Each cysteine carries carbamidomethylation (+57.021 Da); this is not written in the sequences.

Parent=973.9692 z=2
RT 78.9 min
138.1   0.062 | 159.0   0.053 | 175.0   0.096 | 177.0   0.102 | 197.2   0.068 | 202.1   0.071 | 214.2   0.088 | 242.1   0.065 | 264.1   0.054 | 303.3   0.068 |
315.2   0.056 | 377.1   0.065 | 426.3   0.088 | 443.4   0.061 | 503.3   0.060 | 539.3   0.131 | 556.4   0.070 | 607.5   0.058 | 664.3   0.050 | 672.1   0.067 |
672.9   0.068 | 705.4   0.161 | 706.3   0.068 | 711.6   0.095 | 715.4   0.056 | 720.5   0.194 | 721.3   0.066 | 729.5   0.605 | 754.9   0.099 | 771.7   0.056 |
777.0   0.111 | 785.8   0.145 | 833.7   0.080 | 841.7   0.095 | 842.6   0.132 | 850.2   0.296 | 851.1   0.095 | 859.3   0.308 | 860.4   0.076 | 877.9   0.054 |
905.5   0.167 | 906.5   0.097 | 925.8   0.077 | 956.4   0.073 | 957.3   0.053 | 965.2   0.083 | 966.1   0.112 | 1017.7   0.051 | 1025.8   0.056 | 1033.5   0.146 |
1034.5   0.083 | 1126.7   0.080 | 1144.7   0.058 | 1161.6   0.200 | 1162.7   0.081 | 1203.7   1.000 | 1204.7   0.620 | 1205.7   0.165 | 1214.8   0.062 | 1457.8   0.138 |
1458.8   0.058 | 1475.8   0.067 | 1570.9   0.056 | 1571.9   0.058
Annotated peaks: 177.0 y2 | 264.1 y3 | 377.1 y4 | 1126.7 b11 | 1457.8 b14 | 729.5 b14++ | 1570.9 b15 | 785.8 b15++ | 842.6 b16++ | 159.0 y2-H2O | 965.2 prec-H2O++ | 1458.8 b14 isotope | 1571.9 b15 isotope
Assignment: LLTSHTGNTSNSEDILSSA, probability 0.99
Modifications: none | Molecular formula: C79H131N23O34 | Precursor mass error: +0.5 ppm | Matched intensity: 21% | Backbone bonds with an ion: 5 of 18 | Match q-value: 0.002 | Species: Homo sapiens | Precursor neutral mass: 1945.924 Da | Cleavage: one end was not made by the enzyme

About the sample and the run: Organism(s): Homo sapiens. Experimental condition: material: neuron-derived exosomes from blood plasma; clinical group: Parkinson disease; extract: L1CAM immunocapture, S-trap tryptic digest. The enzyme used for digestion was trypsin. Fragmentation: HCD; instrument: Orbitrap Fusion. Fragment m/z values are accurate only to about 0.5.